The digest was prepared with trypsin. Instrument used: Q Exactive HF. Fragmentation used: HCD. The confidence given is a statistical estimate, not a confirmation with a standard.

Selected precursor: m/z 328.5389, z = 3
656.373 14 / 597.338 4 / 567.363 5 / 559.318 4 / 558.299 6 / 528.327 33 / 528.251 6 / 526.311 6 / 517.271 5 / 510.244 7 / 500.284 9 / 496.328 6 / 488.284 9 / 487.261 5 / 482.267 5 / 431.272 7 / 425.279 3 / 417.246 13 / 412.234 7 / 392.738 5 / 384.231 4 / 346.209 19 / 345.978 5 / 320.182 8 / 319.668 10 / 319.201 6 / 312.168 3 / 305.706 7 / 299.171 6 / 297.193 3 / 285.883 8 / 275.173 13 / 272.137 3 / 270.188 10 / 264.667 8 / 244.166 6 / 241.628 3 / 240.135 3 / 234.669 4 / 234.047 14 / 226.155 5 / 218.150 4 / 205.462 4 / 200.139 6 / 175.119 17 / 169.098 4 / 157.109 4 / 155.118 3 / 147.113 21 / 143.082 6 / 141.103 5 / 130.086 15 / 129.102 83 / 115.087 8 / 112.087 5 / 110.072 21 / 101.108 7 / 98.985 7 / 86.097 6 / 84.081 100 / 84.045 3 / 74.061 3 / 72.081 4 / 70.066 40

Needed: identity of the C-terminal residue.
Lysine [K].

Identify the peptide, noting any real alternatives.
AKKPAAAAGAK
Estimated confidence: 99%

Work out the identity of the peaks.
70.066	immonium P
74.061	y1^2
84.081	immonium K-17
101.108	immonium K
129.102	y1-18
130.086	y1-17
147.113	y1
200.139	b2
218.150	y2
240.135	internal PAA
275.173	y3
297.193	internal KPA
346.209	y4
392.738	y9^2
417.246	y5
488.284	y6
496.328	b5
559.318	y7
567.363	b6
656.373	y8

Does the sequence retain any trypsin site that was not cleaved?
It contains 1, located after K2.

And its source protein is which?
Histone H1.4 (H1-4, P10412), residues 158 to 168.